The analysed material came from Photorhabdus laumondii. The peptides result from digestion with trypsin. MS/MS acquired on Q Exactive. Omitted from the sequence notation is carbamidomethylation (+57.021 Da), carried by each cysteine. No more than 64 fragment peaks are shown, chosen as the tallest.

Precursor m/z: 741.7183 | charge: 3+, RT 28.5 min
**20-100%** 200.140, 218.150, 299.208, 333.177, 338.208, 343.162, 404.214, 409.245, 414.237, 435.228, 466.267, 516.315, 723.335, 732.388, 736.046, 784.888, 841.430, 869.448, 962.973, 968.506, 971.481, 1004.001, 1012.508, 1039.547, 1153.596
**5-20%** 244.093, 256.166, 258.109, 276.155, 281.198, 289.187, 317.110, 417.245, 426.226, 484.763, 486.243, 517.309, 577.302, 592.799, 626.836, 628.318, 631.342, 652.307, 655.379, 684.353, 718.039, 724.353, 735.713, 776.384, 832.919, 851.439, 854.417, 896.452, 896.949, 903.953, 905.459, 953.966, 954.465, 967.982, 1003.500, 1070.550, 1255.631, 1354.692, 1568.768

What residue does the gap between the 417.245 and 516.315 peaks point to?
The gap equals 99.070 and corresponds to valine (V), which has a residue mass of 99.068.

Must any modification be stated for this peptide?
Nope.

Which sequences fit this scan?
AKVDQLSNDVNAVHTDVQAAK
Conf.: 0.99

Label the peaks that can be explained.
- 869.448: y8
- 200.140: b2
- 732.388: y7
- 784.888: y15^2+
- 435.228: y8^2+
- 1012.508: y19^2+
- 962.973: y18^2+
- 299.208: b3
- 971.481: b9
- 1153.596: y11
- 841.430: y16^2+
- 736.046: prec-NH3^3+
- 218.150: y2
- 1039.547: y10
- 414.237: b4
- 1004.001: y19-NH3^2+
- 516.315: y5
- 343.162: internal VDQ
- 289.187: y3
- 655.379: b6
- 628.318: b12^2+
- 1255.631: b12
- 896.949: y17-NH3^2+
- 631.342: y6
- 244.093: internal DQ
- 1354.692: b13
- 281.198: b3-H2O
- 954.465: y18-H2O^2+ M+1
- 854.417: b16^2+
- 626.836: y12^2+
- 577.302: y11^2+
- 426.226: y8-H2O^2+
- 718.039: y20^3+
- 905.459: y17^2+
- 1070.550: b10
- 903.953: b17^2+
- 967.982: b18^2+
- 1003.500: b19^2+
- 735.713: prec-H2O^3+
- 486.243: b9^2+
- 317.110: internal SND
- 417.245: y4
- 851.439: y8-H2O
- 832.919: y16-NH3^2+
- 953.966: y18-H2O^2+
- 1568.768: y15
- 592.799: b11^2+
- 484.763: y9^2+
- 896.452: y17-H2O^2+
- 684.353: y13^2+